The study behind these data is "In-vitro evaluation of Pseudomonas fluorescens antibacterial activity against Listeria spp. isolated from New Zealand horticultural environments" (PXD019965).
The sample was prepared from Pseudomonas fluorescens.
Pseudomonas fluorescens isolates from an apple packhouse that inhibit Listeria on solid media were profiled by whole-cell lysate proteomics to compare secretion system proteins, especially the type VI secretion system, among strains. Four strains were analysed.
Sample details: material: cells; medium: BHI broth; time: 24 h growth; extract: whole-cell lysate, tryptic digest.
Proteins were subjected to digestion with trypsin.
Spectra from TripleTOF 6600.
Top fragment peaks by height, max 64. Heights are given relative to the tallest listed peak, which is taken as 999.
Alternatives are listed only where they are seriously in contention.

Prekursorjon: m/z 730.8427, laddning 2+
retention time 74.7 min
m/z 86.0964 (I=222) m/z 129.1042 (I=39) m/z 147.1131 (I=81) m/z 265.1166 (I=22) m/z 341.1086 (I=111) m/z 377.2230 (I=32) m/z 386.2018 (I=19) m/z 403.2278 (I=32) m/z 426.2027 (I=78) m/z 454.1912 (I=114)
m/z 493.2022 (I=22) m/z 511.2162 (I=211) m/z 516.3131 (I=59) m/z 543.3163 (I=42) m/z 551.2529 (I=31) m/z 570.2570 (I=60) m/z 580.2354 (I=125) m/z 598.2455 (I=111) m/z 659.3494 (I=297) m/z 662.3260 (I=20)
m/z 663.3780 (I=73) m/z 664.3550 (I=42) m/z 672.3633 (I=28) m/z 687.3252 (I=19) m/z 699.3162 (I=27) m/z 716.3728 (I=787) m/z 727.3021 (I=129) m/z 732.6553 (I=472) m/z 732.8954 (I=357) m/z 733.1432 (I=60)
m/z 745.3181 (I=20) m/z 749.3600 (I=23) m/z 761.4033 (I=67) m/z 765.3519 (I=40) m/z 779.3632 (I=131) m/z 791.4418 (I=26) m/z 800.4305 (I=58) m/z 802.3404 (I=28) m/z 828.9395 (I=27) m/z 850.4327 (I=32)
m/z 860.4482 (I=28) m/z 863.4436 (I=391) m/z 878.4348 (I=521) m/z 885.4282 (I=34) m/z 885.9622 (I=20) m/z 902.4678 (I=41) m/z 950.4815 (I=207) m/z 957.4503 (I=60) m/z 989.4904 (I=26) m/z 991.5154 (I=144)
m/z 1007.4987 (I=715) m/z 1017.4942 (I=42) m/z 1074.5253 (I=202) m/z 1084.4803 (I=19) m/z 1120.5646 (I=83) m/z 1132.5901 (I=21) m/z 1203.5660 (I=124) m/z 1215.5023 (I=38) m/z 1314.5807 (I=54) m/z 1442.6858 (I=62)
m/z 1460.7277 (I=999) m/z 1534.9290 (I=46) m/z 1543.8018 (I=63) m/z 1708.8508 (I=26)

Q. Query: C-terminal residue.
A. Lysine, K.

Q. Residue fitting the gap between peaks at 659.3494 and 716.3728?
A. Observed difference: 57.0234. Matching residue: glycine (G). Residue mass: 57.0215.

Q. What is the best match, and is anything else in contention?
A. (-17.03)-QGGDLGSFGPGQMVK (prob. 99%)

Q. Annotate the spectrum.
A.
147.1131,y1
377.2230,y3
659.3494,y6
716.3728,y7
863.4436,y8
950.4815,y9
1007.4987,y10
1120.5646,y11
341.1086,b4
454.1912,b5
511.2162,b6
598.2455,b7
745.3181,b8
802.3404,b9
1084.4803,b12
1215.5023,b13
1314.5807,b14
989.4904,y10-H2O
493.2022,b6-H2O
580.2354,b7-H2O
727.3021,b8-H2O
86.0964,Imm-L/I

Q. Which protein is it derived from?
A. Peptidyl-prolyl cis-trans isomerase C (ppiC_1, A0A5E6SGA7), residues 45 to 59 (shared; other genes: 15).